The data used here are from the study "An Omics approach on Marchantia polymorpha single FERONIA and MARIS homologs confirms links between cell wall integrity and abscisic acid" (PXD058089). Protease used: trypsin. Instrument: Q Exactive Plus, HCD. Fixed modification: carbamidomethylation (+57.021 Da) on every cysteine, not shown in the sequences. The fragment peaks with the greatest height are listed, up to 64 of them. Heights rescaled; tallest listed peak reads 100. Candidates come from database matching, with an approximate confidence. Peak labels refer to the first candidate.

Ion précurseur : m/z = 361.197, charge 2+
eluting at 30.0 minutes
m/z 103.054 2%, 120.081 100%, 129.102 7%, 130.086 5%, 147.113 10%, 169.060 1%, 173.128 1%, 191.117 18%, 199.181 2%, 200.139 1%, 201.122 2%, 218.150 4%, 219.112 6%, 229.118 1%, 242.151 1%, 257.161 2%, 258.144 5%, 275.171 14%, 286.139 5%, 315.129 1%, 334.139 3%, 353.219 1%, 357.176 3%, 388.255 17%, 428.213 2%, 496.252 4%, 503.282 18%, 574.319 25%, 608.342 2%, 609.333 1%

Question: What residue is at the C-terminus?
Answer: Lysine, K.

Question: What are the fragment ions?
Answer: 120.081 is imm(F) | 129.102 is y_1-H2O | 130.086 is y_1-NH3 | 147.113 is y_1 | 191.117 is a_2 | 200.139 is y_2-H2O | 201.122 is y_2-NH3 | 218.150 is y_2 | 219.112 is b_2 | 229.118 is internal-DI | 242.151 is internal-IGA | 257.161 is y_3-H2O | 258.144 is y_3-NH3 | 275.171 is y_3 | 286.139 is internal-DIG | 334.139 is b_3 | 357.176 is internal-ADIG | 388.255 is y_4 | 503.282 is y_5 | 574.319 is y_6

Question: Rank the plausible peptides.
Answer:
  FADIGAK, 0.99

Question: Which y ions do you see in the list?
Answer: y1, y2, y3, y4, y5 and y6.

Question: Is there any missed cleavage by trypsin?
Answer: None present.